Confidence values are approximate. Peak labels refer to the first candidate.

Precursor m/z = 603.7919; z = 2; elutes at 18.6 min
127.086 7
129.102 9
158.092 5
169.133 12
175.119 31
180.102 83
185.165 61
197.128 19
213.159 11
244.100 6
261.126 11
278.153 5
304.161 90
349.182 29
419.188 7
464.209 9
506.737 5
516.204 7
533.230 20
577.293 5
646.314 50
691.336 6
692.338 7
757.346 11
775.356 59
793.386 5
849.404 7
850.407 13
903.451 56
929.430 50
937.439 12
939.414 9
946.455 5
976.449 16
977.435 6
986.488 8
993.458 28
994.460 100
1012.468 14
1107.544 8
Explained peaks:
175.12  y1 +R
304.16  y2 +E
419.19  y3 +D
533.23  y4 +N
646.31  y5 +L
775.36  y6 +E
946.46  y7 +K[Carbamyl]
261.13  b2 +LM[Oxidation]
158.09  y1-NH3
516.20  y4-NH3
757.35  y6-H2O
929.43  y7-NH3
197.13  b2-CH4SO
Putative peptide: LM[Oxidation]K[Carbamyl]ELNDER
Confidence in the match: 90%
Alternative assignments: none
Intensity explained: 41% | Bonds covered: 7 of 8 | Neutral mass: 1205.569 Da | Residues the ladder does not order: L1-M2

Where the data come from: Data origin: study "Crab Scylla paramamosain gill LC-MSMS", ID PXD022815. Organism(s): Scylla paramamosain. Peptides were generated by digestion with trypsin. Fragmentation was carried out by HCD, with Orbitrap Fusion Lumos as the instrument.